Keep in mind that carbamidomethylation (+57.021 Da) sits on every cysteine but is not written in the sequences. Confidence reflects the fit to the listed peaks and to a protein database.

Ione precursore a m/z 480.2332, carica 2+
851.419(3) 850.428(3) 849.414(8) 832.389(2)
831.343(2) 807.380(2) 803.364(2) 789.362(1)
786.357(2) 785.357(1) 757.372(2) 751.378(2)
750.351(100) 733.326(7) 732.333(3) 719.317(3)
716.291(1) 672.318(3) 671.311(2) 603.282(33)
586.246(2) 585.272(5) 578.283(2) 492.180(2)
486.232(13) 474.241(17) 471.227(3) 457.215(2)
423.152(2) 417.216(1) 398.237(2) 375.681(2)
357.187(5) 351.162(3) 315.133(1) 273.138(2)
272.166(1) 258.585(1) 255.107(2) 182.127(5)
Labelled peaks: none made
Putative peptide: no peptide assigned

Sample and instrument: Species: Homo sapiens. Recorded for this sample: material: esophagogastric junction tissue. Proteolytic enzyme: trypsin. The peptides were measured on autoflex.